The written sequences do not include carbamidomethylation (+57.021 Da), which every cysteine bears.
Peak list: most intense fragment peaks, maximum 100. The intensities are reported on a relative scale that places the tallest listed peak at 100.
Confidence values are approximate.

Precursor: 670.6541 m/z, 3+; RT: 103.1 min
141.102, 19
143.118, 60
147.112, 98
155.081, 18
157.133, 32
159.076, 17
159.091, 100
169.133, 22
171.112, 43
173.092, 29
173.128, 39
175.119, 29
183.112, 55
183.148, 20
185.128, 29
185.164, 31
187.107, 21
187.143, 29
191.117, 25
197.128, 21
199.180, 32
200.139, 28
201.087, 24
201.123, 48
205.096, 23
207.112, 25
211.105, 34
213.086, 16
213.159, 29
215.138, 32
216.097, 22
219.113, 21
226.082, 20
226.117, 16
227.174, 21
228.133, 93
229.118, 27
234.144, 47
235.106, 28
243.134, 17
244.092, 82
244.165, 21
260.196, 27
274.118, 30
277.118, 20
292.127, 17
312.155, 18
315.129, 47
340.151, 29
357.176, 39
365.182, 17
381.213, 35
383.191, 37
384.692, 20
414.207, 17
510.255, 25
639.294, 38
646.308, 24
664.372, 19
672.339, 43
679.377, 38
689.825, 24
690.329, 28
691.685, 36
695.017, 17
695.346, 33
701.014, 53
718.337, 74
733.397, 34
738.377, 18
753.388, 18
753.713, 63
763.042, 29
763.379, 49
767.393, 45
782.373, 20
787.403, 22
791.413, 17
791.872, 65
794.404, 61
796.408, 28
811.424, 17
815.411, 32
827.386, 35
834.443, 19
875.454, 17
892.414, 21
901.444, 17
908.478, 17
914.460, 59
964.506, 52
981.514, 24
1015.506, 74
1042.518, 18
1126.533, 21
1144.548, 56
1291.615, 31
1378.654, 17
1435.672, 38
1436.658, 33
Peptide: INEAFGSFETFKEEFSK (0.99)
Mods: none
Calculated monoisotopic mass: 2008.9418 Da
Explained intensity: 35%
Bonds covered: 15 of 16
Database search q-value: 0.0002
Observed mass: 2008.940 Da
Residues the ladder does not order: I1-N2
Fragment ions:
* 147.112 = y1+
* 200.139 = a2+
* 211.105 = b2-NH3+
* 228.133 = b2+
* 234.144 = y2+
* 274.118 = int. FGS-H2O
* 292.127 = int. FGS
* 315.129 = int. NEA
* 340.151 = b3-NH3+
* 357.176 = b3+
* 381.213 = y3+
* 510.255 = y4+
* 639.294 = y5+
* 646.308 = y10++
* 689.825 = y11++
* 690.329 = y11++ iso1
* 718.337 = y12++
* 767.393 = y6+
* 791.872 = y13++
* 827.386 = y14++
* 914.460 = y7+
* 1015.506 = y8+
* 1126.533 = y9-H2O+
* 1144.548 = y9+
* 1291.615 = y10+
* 1378.654 = y11+
* 1435.672 = y12+

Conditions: Enzymatic digestion was performed using trypsin. Note that the data were acquired on Q Exactive Plus with HCD fragmentation.